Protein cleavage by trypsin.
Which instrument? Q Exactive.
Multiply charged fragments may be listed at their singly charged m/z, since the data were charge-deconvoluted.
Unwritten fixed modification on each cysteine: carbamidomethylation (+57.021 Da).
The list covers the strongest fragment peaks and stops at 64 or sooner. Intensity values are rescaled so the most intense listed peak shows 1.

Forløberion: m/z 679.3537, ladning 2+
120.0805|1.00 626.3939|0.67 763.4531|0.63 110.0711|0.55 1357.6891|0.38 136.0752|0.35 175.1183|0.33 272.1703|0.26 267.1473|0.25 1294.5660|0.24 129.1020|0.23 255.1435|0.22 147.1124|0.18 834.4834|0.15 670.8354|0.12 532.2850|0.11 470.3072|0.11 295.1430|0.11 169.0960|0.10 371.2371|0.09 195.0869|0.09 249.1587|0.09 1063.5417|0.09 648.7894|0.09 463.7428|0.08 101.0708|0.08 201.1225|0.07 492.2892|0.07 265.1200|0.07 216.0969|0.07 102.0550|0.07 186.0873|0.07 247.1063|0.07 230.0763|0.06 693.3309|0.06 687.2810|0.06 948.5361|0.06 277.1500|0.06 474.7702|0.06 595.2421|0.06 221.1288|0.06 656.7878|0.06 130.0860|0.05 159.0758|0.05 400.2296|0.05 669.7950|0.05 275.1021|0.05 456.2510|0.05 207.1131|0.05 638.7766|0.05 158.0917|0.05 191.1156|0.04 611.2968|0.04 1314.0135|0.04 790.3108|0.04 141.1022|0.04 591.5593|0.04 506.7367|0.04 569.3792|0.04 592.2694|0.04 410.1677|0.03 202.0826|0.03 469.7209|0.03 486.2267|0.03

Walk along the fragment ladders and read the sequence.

Converting the precursor at m/z 679.3537 (2+) to neutral mass gives 1356.693 Da.

From the C-terminus, the y series, with water plus one proton (19.018) as its origin:
y1 175.1183: +156.1005 = R
y2 272.1703: +97.0520 = P
y3 371.2371: +99.0668 = V
y4 470.3072: +99.0701 = V
y5 569.3792: +99.0720 = V
y6 626.3939: +57.0147 = G
y7 763.4531: +137.0592 = H
y8 834.4834: +71.0303 = A
y9 948.5361: +114.0527 = N
Last y ion to MH+: 409.16 = a stretch that the mass alone does not identify

Stepping through the b ions from the N-terminus, beginning from a proton (1.007):
b2 295.1430: +294.1357 = tentatively F + F
b3 410.1677: +115.0247 = D
b5 595.2421: +185.0744 = a gap (could be A + N, or G + Q, in either order)

Result: <gap 294.1357>DNAHGVVVPR, incomplete where a mass is shown.

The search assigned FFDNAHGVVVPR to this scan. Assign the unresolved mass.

FF accounts for the 294.1357 gap (calc. 294.137).
Total: 1356.694 Da calculated, 1356.693 Da from the precursor.

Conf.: almost certain, 99%
Peak labels:
ion	m/z
y1	175.1183
y2	272.1703
y3	371.2371
y4	470.3072
y5	569.3792
y6	626.3939
y7	763.4531
y8	834.4834
y9	948.5361
y9 2+	474.7702
y10 2+	532.2850
b2	295.1430
b3	410.1677
b5	595.2421
y1-NH3	158.0917
y2-NH3	255.1435
a2	267.1473
precursor-NH3 2+	670.8354
precursor	1357.6891
int NA	186.0873
int HG	195.0869
int DN-CO	202.0826
int DN	230.0763
imm H	110.0711
imm F	120.0805